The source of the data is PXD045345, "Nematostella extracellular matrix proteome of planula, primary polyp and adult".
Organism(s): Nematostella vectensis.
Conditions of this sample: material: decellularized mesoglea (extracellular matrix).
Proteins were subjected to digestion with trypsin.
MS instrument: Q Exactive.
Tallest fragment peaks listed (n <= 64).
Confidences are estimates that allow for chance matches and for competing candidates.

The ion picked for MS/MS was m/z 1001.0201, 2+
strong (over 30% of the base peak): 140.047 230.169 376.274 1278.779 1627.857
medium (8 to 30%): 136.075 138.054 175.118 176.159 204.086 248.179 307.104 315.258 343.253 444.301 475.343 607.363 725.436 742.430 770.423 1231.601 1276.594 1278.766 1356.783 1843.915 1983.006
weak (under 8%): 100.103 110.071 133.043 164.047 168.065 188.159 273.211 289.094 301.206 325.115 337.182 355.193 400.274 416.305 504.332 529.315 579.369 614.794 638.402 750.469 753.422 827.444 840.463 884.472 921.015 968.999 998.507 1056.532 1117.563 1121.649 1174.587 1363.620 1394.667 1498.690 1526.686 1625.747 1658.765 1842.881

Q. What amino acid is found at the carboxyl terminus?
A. Residue: lysine (K).

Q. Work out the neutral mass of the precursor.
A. (m/z − 1.00728) × 2 = 2000.026 Da.

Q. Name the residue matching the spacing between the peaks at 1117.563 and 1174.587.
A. Gap 57.024: glycine (G), residue mass 57.021.

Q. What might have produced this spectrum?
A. [+229.1629]-LTYYGGNYDSYVK[+229.1629] (confidence 99%)

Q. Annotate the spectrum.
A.
* 136.08 = Imm-Y
* 230.17 = intact tag
* 315.26 = a1
* 343.25 = b1
* 376.27 = y1
* 416.31 = a2
* 444.30 = b2
* 475.34 = y2
* 579.37 = a3
* 607.36 = b3
* 638.40 = y3
* 725.44 = y4
* 742.43 = a4
* 770.42 = b4
* 827.44 = b5
* 840.46 = y5
* 884.47 = b6
* 998.51 = b7
* 1117.56 = y7
* 1174.59 = y8
* 1231.60 = y9
* 1276.59 = b9
* 1363.62 = b10
* 1394.67 = y10
* 1498.69 = a11
* 1526.69 = b11
* 1625.75 = b12
* 1658.77 = y12

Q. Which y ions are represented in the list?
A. y1, y2, y3, y4, y5, y7, y8, y9, y10 and y12.